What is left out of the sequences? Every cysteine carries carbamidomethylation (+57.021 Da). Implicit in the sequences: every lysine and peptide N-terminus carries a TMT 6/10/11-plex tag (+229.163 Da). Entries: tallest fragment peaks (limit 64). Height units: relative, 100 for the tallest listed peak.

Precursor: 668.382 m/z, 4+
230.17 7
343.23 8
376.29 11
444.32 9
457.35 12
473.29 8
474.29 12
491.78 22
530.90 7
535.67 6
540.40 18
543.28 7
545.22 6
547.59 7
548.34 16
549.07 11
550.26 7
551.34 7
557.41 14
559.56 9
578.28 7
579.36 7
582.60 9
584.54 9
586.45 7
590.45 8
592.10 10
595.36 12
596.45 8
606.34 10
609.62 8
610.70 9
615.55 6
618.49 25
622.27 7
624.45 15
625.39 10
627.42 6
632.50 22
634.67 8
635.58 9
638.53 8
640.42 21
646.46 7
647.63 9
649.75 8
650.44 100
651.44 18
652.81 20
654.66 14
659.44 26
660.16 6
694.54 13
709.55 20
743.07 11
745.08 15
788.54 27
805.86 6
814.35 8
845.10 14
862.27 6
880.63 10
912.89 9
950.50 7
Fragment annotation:
376.29: y1
444.32: b2
473.29: a3 or y2-H2O
474.29: y2-NH3 or y4^2
491.78: b7^2
530.90: y5^2
548.34: b8^2
590.45: y3
592.10: b9^2
595.36: y6^2
618.49: b10-H2O^2
627.42: b10^2
638.53: b4
694.54: b15^3
709.55: y8^2
745.08: y9^2
788.54: y10^2
805.86: b13^2
845.10: y11^2
880.63: y12^2
Possible sequences:
1. VDGHSWALSAIDELKVDK | 99%
Elemental formula: C112[13C]12H199N26[15N]3O35 | Theoretical neutral mass: 2669.4997 Da | Share of listed intensity explained: 32% | Source protein: Nuclear pore complex protein Nup155 (Nup155, Q99P88) | Protein positions: 454-471 | Taxon: Mus musculus | Measured neutral mass: 2669.499 Da | Order not fixed by the main ion series: V1-D2, G3-H4, S5-W6, I11-D12, L14-K15, V16-D17

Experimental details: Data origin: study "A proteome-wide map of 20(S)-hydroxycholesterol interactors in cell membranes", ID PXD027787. Species: Mus musculus. Biotinylated probe pulldowns from NIH3T3 cell lysates; on-bead reduction, alkylation and trypsin digestion; C18 stage-tip desalting; TMT6/TMT10 labelling or label-free; Orbitrap Eclipse with real-time search and Q Exactive HF. Sample conditions: strain: NIH3T3; material: cell lysate; extract: biotinylated 20(S)-hydroxycholesterol probe pulldown; method: TMT10plex labelling, real-time search. enzyme=trypsin. Fragmented using CID. Expect fragment mass errors of up to 0.5 m/z.